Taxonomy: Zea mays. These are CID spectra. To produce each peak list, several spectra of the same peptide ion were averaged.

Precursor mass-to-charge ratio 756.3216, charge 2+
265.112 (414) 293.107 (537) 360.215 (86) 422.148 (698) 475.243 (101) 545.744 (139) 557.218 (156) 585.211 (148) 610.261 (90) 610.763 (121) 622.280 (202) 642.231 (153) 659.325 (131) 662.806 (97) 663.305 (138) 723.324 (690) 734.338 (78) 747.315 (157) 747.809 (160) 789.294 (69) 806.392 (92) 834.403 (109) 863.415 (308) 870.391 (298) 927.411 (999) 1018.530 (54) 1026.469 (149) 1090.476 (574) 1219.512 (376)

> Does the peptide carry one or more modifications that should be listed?
Yes. Modification list: oxidation on M8.

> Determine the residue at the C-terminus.
K = lysine.

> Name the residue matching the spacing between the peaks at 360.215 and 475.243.
That is a gap of 115.028, so it matches aspartate (D) (residue mass 115.027).

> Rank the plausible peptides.
YEEYGFTM[Oxidation]DNVK
Confidence: 99%

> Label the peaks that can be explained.
265.112: a2+
293.107: b2+
360.215: y3+
422.148: b3+
475.243: y4+
545.744: y9++
557.218: a4+
585.211: b4+
610.261: y10++
610.763: y10++ isotope
622.280: y5+
642.231: b5+
659.325: y6-CH4SO+
723.324: y6+
747.315: parent-H2O++
747.809: parent-H2O++ isotope
789.294: b6+
806.392: y7-CH4SO+
863.415: y8-CH4SO+
870.391: y7+
927.411: y8+
1026.469: y9-CH4SO+
1090.476: y9+
1219.512: y10+

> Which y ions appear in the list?
y3, y4, y5, y6, y7, y8, y9 and y10.

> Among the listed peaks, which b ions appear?
b2, b3, b4, b5 and b6.

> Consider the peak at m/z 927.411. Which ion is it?
m/z 927.411, ion y8+, the last 8 residues (GFTMDNVK), charge 1+.

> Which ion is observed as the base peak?
What appears at m/z 927.411 is y8+, namely the last 8 residues (GFTMDNVK), charge 1+.